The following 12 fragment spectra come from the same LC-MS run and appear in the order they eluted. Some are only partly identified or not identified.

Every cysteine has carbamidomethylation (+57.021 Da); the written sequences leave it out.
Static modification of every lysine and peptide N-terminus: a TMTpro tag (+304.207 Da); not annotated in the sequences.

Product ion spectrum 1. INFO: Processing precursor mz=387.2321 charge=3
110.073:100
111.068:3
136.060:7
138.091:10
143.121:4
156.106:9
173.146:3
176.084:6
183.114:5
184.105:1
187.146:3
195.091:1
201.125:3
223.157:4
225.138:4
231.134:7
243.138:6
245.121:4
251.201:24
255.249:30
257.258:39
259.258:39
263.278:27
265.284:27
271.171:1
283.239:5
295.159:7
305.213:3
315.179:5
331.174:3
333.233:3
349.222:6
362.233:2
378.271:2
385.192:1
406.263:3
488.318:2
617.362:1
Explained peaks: 488.318 = y4, 617.362 = y5, 406.263 = b1, 378.271 = a1, 110.073 = imm(H), 305.213 = whole tag
Match: THEVTLR
Reliability: strong
Modifications: only the fixed ones
Error: +5.4 ppm
Organism: Cricetulus griseus
Observed mass: 1158.674 Da
Residues whose order the peaks leave open: V4-R7

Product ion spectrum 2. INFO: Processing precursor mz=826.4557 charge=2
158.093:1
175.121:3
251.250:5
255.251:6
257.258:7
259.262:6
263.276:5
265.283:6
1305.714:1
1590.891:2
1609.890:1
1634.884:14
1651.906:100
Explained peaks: 175.121 = y1, 1305.714 = b9, 158.093 = y1-NH3, 1651.906 = precursor
Match: RLAPEYEAAATR
Reliability: weak
Observed mass: 1650.897 Da

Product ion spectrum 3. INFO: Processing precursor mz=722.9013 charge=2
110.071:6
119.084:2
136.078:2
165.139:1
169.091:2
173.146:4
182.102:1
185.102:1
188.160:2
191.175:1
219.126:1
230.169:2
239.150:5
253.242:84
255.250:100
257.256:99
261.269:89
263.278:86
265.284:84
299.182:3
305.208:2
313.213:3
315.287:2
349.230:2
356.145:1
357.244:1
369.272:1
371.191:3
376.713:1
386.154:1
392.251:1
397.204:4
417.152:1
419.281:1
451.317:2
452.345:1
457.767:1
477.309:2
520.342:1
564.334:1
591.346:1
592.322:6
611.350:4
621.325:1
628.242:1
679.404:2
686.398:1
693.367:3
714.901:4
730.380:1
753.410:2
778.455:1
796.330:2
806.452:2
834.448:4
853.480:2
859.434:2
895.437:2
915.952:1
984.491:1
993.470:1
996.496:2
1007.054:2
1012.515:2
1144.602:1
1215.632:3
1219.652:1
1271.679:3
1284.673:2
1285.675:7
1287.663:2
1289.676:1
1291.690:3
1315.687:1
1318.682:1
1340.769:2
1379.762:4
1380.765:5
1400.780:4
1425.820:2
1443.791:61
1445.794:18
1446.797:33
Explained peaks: 451.317 = y1, 611.350 = y2, 853.480 = y4, 592.322 = b3, 834.448 = b5, 564.334 = a3, 806.452 = a5
Match: TADEICK
Reliability: moderate
Observed mass: 1443.788 Da

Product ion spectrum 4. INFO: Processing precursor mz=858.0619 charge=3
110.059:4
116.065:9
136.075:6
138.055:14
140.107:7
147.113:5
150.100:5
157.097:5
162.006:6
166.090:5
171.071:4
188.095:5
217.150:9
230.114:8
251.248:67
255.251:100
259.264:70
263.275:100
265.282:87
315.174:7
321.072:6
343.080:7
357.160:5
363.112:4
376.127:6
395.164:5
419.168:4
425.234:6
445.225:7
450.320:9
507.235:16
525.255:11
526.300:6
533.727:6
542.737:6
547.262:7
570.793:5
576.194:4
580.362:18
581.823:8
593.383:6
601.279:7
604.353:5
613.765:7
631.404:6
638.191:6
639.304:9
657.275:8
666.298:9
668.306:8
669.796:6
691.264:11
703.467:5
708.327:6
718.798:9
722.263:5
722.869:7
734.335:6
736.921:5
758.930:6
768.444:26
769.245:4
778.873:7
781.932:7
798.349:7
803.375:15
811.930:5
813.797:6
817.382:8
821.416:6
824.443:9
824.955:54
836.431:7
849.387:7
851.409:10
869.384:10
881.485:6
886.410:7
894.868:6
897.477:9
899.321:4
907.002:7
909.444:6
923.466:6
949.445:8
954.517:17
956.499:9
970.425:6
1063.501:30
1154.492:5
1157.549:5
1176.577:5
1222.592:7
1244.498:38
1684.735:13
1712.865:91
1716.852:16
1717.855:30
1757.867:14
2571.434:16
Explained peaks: 580.362 = y2, 768.444 = y4, 897.477 = y5, 954.517 = y6, 798.349 = b4, 869.384 = b5, 970.425 = b6, 1244.498 = b8, 639.304 = a3
Match: SDCMATNCCTLGESTEK
Reliability: strong
Modifications: only the fixed ones
Error: +2.7 ppm
Observed mass: 2571.164 Da
Residues whose order the peaks leave open: S1-M4, N7-C8, C9-L11, S14-T15, E16-K17

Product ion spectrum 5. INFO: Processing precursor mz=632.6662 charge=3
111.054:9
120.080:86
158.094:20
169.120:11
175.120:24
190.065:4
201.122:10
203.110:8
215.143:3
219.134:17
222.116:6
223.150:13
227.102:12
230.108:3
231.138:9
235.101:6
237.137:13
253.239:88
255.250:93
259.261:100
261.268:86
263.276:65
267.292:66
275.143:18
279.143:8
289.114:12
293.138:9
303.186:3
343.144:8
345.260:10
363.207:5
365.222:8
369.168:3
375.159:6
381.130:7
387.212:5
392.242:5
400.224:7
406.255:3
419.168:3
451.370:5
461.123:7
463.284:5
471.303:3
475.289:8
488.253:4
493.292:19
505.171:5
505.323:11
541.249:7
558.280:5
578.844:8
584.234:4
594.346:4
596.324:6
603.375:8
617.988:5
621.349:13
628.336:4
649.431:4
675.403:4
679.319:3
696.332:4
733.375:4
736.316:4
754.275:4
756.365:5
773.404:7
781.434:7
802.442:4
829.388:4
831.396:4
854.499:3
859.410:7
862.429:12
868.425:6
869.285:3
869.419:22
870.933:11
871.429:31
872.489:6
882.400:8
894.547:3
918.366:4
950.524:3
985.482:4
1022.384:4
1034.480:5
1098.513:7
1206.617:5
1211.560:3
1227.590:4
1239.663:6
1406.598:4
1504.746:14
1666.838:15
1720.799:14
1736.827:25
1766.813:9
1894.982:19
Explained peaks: 175.120 = y1, 488.253 = y4, 773.404 = y6, 387.212 = y6++, 558.280 = y9++, 696.332 = y11++, 1504.746 = y12, 392.242 = b1, 505.323 = b2, 781.434 = b4, 158.094 = y1-NH3, 756.365 = y6-NH3, 1098.513 = y9-NH3, 1227.590 = y10-NH3, 120.080 = imm(F)
Match: SLFEQVDREQQGR
Reliability: very strong
Modifications: only the fixed ones
Error: -2.8 ppm
Organism: Cricetulus griseus
Observed mass: 1894.977 Da
Residues whose order the peaks leave open: F3-E4, Q5-D7, R8-E9, Q10-G12

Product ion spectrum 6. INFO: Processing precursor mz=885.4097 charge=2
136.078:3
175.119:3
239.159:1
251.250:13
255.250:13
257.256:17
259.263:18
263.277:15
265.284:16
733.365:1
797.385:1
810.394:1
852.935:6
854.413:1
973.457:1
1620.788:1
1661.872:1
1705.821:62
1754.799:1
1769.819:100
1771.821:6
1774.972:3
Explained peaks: 175.119 = y1, 973.457 = y8, 733.365 = b4-CH4SO, 1769.819 = precursor, 136.078 = imm(Y)
Match: EM[Oxidation]TDAAMFYTNR
Reliability: weak
Observed mass: 1768.805 Da

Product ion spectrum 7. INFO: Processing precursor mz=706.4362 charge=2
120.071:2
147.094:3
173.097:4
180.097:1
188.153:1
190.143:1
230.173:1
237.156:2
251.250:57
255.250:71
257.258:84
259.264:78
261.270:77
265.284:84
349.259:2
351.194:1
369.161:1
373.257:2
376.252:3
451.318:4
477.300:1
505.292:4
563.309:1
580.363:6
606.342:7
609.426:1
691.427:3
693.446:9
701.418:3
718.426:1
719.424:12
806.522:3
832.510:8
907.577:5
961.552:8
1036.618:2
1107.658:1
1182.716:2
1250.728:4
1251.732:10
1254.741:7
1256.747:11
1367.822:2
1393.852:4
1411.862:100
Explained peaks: 451.318 = y1, 580.363 = y2, 693.446 = y3, 806.522 = y4, 907.577 = y5, 1036.618 = y6, 376.252 = b1, 505.292 = b2, 606.342 = b3, 719.424 = b4, 832.510 = b5, 961.552 = b6, 701.418 = b4-H2O, 477.300 = a2, 691.427 = a4, 1411.862 = precursor
Match: AETIIEK
Reliability: strong
Modifications: only the fixed ones
Error: -0.1 ppm
Organism: Cricetulus griseus
Observed mass: 1410.858 Da
Residues whose order the peaks leave open: none

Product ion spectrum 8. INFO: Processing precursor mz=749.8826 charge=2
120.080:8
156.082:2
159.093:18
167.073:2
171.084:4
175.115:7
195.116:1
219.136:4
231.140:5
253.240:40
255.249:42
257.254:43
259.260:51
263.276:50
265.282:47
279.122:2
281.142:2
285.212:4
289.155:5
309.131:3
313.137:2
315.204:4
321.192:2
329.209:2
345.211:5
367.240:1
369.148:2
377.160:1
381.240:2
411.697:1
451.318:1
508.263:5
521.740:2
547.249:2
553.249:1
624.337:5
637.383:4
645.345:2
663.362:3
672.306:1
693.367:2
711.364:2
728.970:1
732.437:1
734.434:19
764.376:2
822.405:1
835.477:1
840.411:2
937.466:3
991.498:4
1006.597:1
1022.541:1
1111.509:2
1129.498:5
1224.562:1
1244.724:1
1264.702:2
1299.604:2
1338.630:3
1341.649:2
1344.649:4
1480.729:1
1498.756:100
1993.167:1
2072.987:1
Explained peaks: 508.263 = y3, 937.466 = y7, 663.362 = b3, 991.498 = b6, 645.345 = b3-H2O, 1498.756 = precursor, 120.080 = imm(F), 159.093 = imm(W)
Match: QETVNDFWR
Reliability: strong
Modifications: only the fixed ones
Error: -2.0 ppm
Observed mass: 1497.751 Da
Residues whose order the peaks leave open: Q1-E2, V4-D6, F7-R9
Apparently also in the isolation window: SMTSESDSIGLTPGEK (3+), giving 451.318 = y1, 624.337 = b3, 637.383 = y3, 711.364 = b4, 734.434 = y4, 840.411 = b5, 1129.498 = b8, 1299.604 = b10

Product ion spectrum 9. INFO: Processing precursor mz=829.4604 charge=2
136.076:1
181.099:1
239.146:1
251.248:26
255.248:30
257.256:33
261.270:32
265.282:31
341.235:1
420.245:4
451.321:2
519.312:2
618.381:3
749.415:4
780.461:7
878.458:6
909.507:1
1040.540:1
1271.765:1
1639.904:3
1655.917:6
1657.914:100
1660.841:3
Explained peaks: 451.321 = y1, 780.461 = y4, 909.507 = y5, 1040.540 = y6, 420.245 = b1, 519.312 = b2, 618.381 = b3, 749.415 = b4, 878.458 = b5, 1657.914 = precursor
Match: DVVMEPTMK
Reliability: strong
Modifications: only the fixed ones
Error: -0.8 ppm
Organism: Cricetulus griseus
Observed mass: 1656.906 Da
Residues whose order the peaks leave open: P6-M8

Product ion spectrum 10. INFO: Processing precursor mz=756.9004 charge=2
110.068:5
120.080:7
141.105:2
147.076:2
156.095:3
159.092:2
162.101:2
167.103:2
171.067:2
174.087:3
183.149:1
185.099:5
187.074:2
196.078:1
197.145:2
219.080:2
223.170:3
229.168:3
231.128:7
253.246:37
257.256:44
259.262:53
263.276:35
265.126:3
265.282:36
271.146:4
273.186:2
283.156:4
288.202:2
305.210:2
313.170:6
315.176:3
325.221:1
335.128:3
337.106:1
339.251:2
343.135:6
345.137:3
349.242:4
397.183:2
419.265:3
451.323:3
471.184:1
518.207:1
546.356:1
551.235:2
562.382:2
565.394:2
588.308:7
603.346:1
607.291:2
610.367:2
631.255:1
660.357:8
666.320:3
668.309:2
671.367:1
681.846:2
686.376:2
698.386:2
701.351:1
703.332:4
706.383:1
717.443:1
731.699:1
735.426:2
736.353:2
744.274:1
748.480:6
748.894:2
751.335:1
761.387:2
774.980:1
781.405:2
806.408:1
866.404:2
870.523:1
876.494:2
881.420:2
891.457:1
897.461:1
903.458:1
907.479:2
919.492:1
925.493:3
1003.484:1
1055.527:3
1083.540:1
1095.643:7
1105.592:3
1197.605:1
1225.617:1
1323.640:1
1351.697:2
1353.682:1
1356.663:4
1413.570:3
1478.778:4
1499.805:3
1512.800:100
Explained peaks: 288.202 = y2, 588.308 = y5, 703.332 = y6, 903.458 = y8, 925.493 = b6, 1225.617 = b9, 907.479 = b6-H2O, 1197.605 = a9, 1512.800 = precursor, 120.080 = imm(F)
Match: TGFSLDNGELR
Reliability: strong
Modifications: only the fixed ones
Error: -2.8 ppm
Organism: Cricetulus griseus
Observed mass: 1511.786 Da
Residues whose order the peaks leave open: T1-F3, S4-L5, N7-E9, L10-R11

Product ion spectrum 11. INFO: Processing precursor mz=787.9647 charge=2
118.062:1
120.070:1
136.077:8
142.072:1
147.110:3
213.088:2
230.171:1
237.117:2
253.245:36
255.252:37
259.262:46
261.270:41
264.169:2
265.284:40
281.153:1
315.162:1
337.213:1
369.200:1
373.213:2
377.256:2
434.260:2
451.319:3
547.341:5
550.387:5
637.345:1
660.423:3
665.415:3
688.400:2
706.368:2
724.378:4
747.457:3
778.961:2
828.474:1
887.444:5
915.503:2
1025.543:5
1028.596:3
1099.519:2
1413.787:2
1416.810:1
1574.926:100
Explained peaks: 451.319 = y1, 550.387 = y2, 665.415 = y3, 828.474 = y4, 915.503 = y5, 1028.596 = y6, 434.260 = b1, 547.341 = b2, 660.423 = b3, 747.457 = b4, 1025.543 = b6, 778.961 = precursor-H2O++, 1574.926 = precursor, 136.077 = imm(Y)
Match: EIISYDVK
Reliability: strong
Modifications: only the fixed ones
Error: -4.1 ppm
Observed mass: 1573.915 Da
Residues whose order the peaks leave open: none

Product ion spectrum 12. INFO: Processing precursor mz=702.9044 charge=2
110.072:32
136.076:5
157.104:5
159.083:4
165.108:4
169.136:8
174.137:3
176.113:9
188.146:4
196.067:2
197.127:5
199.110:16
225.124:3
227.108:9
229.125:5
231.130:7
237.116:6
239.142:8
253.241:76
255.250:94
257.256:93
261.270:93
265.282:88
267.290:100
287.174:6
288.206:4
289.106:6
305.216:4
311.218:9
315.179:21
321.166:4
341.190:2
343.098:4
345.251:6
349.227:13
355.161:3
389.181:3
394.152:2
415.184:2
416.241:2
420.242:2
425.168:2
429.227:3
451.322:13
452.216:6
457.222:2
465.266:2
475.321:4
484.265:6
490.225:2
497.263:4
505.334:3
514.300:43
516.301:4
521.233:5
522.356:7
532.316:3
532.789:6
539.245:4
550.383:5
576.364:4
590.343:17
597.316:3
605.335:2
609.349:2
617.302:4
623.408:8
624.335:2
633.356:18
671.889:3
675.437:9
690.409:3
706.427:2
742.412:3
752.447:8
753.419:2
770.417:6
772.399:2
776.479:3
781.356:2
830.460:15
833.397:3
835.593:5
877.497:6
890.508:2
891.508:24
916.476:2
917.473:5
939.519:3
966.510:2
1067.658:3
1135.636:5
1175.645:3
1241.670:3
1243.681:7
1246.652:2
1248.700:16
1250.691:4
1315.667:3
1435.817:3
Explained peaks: 288.206 = y2, 514.300 = y4, 916.476 = y8, 576.364 = b3, 776.479 = b5, 891.508 = b6, 497.263 = y4-NH3, 305.216 = whole tag
Match: LASLSDPELR
Reliability: strong
Modifications: only the fixed ones
Error: -0.2 ppm
Observed mass: 1403.794 Da
Residues whose order the peaks leave open: L1-A2, L4-S5, P7-E8, L9-R10

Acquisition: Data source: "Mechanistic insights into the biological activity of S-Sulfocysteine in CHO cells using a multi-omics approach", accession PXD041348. The origin of the sample is Cricetulus griseus. The sample: run type: fraction series; strain: CHO-K1 GS; material: cells; extract: tryptic peptides, high pH reversed-phase fraction; fraction: fraction 2. Digested with trypsin. These spectra were measured on timsTOF Pro.